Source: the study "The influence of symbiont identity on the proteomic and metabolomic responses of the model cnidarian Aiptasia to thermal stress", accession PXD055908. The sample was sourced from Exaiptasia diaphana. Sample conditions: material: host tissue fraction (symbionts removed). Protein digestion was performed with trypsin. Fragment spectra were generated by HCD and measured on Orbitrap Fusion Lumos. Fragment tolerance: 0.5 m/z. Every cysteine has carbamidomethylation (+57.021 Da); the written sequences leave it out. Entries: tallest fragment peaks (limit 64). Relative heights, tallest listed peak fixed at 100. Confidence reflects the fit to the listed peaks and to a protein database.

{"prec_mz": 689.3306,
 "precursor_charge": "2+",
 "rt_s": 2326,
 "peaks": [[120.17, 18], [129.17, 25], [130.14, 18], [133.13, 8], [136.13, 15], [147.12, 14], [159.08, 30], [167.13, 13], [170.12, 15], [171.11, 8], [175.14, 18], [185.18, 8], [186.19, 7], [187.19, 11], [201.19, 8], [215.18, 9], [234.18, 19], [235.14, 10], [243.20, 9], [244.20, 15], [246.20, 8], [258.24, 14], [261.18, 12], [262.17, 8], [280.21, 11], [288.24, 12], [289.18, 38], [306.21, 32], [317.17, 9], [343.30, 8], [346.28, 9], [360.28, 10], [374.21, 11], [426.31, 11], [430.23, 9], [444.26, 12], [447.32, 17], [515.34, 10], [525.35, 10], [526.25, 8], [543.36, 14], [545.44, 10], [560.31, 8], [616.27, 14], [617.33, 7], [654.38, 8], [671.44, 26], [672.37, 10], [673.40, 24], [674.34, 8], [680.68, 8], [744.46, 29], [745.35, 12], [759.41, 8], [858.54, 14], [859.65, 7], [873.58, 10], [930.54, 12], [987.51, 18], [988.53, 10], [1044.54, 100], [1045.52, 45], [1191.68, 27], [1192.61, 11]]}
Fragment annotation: 175.14 [y1], 288.24 [y2], 545.44 [y4], 673.40 [y6], 744.46 [y7], 873.58 [y8], 930.54 [y9], 987.51 [y10], 1044.54 [y11], 1191.68 [y12], 430.23 [b4-H2O], 306.21 [a2], 616.27 [y5 or b6-H2O], 120.17 [immonium F], 674.34 [y6 iso1], 745.35 [y7 iso1], 988.53 [y10 iso1], 1045.52 [y11 iso1], 1192.61 [y12 iso1]
What it could be:
1. WFGGGEAGAQEIR, 0.99
PTMs: none; Molecular formula: C61H88N18O19; Calculated mass: 1376.6473 Da; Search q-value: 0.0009; Taxon: Exaiptasia diaphana; Precursor neutral mass: 1376.647 Da; Order not shown by the fragments: G8-A9, Q10-E11